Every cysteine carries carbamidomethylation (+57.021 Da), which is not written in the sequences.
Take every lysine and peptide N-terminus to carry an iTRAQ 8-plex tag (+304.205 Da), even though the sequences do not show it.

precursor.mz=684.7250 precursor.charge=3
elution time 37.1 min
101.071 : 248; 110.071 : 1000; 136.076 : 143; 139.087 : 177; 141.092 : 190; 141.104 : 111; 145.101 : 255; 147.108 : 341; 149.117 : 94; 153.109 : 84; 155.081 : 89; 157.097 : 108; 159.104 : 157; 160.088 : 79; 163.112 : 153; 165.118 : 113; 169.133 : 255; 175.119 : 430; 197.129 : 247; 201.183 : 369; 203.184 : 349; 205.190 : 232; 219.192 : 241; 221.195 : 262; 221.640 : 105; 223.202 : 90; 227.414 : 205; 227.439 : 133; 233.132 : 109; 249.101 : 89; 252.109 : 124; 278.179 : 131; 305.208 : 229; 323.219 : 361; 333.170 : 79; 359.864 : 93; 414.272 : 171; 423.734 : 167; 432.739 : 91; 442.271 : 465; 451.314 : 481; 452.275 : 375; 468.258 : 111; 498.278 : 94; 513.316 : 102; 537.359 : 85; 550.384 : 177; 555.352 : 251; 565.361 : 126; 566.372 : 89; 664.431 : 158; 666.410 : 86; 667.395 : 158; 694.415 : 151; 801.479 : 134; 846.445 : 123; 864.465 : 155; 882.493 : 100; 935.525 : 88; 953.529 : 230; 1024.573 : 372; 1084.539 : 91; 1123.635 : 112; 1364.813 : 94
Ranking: {"FIETSAAVQHNVK": "99%"}
Modifications: only the fixed ones
Chemical formula: C78[13C]14H150N24[15N]2O26
Precursor error: -4.5 ppm
Bonds covered: 11 of 12
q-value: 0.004
Precursor neutral mass: 2051.153 Da
Peaks accounted for: {"Q immonium": 101.071, "H immonium": 110.071, "y1": 451.314, "b1": 452.275, "y2": 550.384, "b2": 565.361, "y3": 664.431, "a3": 666.410, "b3": 694.415, "y4": 801.479, "b5-18": 864.465, "b5": 882.493, "b6-18": 935.525, "b6": 953.529, "b7": 1024.573, "b8": 1123.635}

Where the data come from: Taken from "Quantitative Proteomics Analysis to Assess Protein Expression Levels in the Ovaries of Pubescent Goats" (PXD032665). Sample species: Capra hircus. The sample: strain: Anhui white goat; material: ovary; itraq mix: prepubertal and pubertal ovaries. Digestion protease: trypsin. Instrument for these spectra: Q Exactive HF.